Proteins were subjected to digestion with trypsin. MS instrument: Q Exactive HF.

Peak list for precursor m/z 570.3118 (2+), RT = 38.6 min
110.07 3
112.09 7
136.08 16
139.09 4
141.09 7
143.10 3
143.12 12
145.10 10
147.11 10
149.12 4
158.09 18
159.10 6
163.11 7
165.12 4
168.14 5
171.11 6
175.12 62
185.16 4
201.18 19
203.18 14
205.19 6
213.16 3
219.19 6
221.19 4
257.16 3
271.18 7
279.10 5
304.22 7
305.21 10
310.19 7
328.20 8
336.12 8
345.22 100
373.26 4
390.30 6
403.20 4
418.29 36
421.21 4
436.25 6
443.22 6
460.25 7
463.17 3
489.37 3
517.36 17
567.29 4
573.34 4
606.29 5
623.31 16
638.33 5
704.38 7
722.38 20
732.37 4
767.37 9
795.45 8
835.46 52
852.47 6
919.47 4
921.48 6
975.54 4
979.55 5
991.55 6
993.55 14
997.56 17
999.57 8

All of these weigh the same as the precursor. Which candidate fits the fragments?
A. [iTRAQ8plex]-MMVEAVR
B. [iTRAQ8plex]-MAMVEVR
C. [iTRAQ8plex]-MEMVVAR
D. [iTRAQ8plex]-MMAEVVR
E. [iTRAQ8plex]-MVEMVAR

D.

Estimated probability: 0.98
Matched peaks: 112.09 -> Imm-R-NH3, 158.09 -> y(1)-NH3, 175.12 -> y(1), 257.16 -> y(2)-NH3, 373.26 -> y(3), 436.25 -> b(1), 567.29 -> b(2), 573.34 -> y(5), 638.33 -> b(3), 704.38 -> y(6), 767.37 -> b(4)
Probable second peptide in the scan: [iTRAQ8plex]-LVYDGIR (2+), giving 345.22 -> y(3), 460.25 -> y(4), 517.36 -> b(2), 623.31 -> y(5), 722.38 -> y(6), 795.45 -> b(4), 852.47 -> b(5)